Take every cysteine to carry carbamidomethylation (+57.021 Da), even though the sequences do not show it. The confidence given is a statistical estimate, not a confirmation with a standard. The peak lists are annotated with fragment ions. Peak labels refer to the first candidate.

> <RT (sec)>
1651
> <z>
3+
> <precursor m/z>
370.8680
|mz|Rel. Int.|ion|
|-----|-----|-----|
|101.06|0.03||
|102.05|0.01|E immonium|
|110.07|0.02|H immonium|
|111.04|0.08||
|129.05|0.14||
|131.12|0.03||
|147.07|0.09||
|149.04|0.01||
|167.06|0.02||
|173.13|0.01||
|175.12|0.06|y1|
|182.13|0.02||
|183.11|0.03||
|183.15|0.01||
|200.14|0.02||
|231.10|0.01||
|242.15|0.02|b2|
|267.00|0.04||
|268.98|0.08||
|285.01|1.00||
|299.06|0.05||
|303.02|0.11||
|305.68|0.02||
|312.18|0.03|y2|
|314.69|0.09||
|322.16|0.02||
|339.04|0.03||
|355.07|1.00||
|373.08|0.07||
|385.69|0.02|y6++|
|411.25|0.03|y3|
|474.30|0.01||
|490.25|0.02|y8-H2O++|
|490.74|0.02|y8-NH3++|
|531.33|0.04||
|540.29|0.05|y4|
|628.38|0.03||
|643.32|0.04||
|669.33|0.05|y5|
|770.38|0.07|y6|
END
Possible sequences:
#1 IQVTEEVHR	highly likely, 90%
Modified residues: none; Formula: C47H79N15O16; Calculated monoisotopic mass: 1109.5829 Da; Intensity explained: 11%; Observed mass: 1109.582 Da; Residues the ladder does not order: I1-Q2

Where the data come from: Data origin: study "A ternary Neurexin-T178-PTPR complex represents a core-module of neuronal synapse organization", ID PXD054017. The study covers Mus musculus and Rattus norvegicus. Proteins were subjected to digestion with trypsin.